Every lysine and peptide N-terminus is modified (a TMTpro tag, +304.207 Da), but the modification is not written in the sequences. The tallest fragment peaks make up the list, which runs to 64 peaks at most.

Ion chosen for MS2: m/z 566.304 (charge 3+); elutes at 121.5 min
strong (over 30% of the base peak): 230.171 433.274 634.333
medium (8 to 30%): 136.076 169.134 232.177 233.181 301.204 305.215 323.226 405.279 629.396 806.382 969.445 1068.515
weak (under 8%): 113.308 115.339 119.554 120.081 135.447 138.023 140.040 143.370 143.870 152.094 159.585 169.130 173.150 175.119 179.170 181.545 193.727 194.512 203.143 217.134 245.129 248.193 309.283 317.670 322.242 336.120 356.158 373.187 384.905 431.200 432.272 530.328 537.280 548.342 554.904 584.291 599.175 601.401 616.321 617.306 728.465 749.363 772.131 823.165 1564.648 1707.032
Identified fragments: y(1) (175.119), y(4) (537.280), y(5) (634.333), y(5)²⁺ (317.670), y(6) (749.363), y(7) (806.382), y(8) (969.445), y(9) (1068.515), y(10)²⁺ (584.291), b(1) (433.274), b(2) (530.328), b(3) (629.396), b(4) (728.465), y(3)-NH3 (373.187), y(5)-H2O (616.321), y(5)-NH3 (617.306), a(1) (405.279), a(3) (601.401), internal PF-CO (217.134), internal PF (245.129), internal YGD (336.120), imm F (120.081), imm Y (136.076), tag ion (305.215)
Sequences that fit:
#1 QPVVYGDPFQSR (prob. 0.99)
Theoretical neutral mass: 1695.8905 Da
Share of listed intensity explained: 64%
Bonds covered: 9 of 11
Protein match: Protein bassoon (Bsn, O88737)
Position in protein: 1752-1763
Precursor neutral mass: 1695.890 Da
Residues whose order the peaks leave open: F9-S11

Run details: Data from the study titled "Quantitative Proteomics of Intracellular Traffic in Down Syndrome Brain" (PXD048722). Taxonomy: Mus musculus. Sample details: strain: Ts65Dn x B6C3F1 offspring; material: cerebral cortex synaptic fraction; extract: Triton-insoluble synaptic fraction. Protein digestion was performed with trypsin. What were the spectra measured on? Orbitrap Fusion.